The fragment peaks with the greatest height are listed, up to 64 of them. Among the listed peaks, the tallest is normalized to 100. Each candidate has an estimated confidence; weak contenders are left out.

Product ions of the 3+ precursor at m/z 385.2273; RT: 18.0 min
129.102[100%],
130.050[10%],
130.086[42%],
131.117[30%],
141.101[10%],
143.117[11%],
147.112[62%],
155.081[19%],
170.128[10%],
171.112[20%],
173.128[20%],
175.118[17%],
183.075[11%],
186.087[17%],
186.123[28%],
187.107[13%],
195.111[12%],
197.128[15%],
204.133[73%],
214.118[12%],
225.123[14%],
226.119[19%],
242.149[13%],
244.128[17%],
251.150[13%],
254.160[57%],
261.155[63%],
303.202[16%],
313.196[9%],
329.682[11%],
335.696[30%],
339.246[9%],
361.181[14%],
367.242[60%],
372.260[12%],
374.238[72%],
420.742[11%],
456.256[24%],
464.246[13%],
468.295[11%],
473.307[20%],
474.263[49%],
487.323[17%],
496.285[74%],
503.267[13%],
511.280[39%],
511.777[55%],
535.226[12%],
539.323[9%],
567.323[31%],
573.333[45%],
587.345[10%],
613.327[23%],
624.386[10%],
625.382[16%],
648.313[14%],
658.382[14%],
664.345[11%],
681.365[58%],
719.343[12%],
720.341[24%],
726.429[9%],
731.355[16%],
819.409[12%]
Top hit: RPIEANVINK
Posterior probability: 0.99
Formula: C50H88N16O15 | Share of listed intensity explained: 44% | Backbone bonds with an ion: 8 of 9 | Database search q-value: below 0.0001 | Protein: Condensin complex subunit 1 (dpy-28, Q9U2M1) | Observed mass: 1152.660 Da | Residues whose order the peaks leave open: R1-P2
What each peak is: 147.112 is y1; 261.155 is y2; 374.238 is y3; 473.307 is y4; 587.345 is y5; 658.382 is y6; 254.160 is b2; 367.242 is b3; 496.285 is b4; 567.323 is b5; 681.365 is b6; 129.102 is y1-H2O; 130.086 is y1-NH3; 244.128 is y2-NH3; 175.118 is b3-H2O++; 339.246 is a3

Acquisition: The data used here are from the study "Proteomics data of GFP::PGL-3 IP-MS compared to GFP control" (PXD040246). Material from Caenorhabditis elegans was analysed. The sample: material: embryos; treatment: heat stress (26 °C); extract: GFP-Trap immunoprecipitation. Protein digestion was performed with trypsin. The peptide ions were fragmented by HCD; the mass spectrometer was Orbitrap Exploris 480.